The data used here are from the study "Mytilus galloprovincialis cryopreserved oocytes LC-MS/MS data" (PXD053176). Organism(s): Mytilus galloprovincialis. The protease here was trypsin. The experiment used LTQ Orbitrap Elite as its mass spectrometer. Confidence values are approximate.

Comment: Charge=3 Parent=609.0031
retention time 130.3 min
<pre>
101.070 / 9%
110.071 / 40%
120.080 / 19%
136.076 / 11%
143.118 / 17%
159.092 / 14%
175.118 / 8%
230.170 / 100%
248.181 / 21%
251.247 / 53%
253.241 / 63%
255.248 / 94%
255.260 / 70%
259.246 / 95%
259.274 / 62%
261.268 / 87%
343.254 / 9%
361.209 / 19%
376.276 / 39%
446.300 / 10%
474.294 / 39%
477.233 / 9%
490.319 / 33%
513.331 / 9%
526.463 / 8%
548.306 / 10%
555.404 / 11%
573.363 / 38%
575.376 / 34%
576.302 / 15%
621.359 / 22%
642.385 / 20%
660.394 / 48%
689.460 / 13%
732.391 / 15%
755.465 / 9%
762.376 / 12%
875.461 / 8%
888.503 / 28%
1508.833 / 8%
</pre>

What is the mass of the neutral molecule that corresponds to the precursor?
1823.987 Da [(m/z − 1.00728) × 3].

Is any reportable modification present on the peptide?
The answer is yes: a TMT 6/10/11-plex tag on the N-terminus and a TMT 6/10/11-plex tag on K12.

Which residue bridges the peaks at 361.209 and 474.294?
They sit 113.085 apart, and that matches leucine or isoleucine (L/I) (residue mass 113.084).

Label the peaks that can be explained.
376.276 (y1 +K(+229.16)), 490.319 (y2 +N), 621.359 (y3 +M), 361.209 (b1 +(+229.16)-M), 474.294 (b2 +I), 573.363 (b3 +V), 660.394 (b4 +S), 888.503 (b6 +LD), 732.391 (y4-NH3), 642.385 (b4-H2O), 755.465 (b5-H2O), 446.300 (a2), 101.070 (imm(Q)), 230.170 (whole tag)

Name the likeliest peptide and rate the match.
(+229.16)-MIVSLDTSQMNK(+229.16)
Estimated probability: 0.99
Alternative assignments: none

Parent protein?
Alkylglycerone-phosphate synthase (MGAL_10B028680, A0A8B6D7H3), residues 214 to 225.

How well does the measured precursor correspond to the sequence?
Against the calculated m/z of 609.0036, the error is -0.9 ppm.

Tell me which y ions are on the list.
y1, y2 and y3.

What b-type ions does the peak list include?
b1, b2, b3, b4 and b6.